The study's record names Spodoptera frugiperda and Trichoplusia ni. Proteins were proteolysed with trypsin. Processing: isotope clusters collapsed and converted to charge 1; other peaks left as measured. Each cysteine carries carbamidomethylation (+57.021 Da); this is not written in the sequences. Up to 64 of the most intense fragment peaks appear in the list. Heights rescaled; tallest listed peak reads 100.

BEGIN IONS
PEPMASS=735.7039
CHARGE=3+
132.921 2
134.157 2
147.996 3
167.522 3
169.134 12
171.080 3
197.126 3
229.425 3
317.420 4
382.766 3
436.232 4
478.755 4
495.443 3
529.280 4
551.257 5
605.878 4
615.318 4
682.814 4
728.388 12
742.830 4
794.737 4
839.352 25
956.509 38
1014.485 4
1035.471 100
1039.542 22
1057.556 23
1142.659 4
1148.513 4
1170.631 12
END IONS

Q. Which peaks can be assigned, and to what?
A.
m/z 436.232: y3 +FNR
m/z 551.257: y4 +D
m/z 839.352: y6 +CQ
m/z 1035.471: y8 +PV
m/z 682.814: y11^2 +DTL
m/z 615.318: b5
m/z 728.388: b6 +L
m/z 956.509: b8 +LD
m/z 478.755: b8^2
m/z 1057.556: b9 +T
m/z 529.280: b9^2
m/z 1170.631: b10 +L
m/z 1039.542: b9-H2O

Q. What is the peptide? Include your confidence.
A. TDRLELLDTLPVCQDFNR, very strong, 99%

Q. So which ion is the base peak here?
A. The peak at m/z 1035.471 is the ion y8, which here means the last 8 residues (PVCQDFNR), charge 1+.

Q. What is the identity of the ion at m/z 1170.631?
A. Ion b10 is the peak at m/z 1170.631: the first 10 residues (TDRLELLDTL), charge 1+.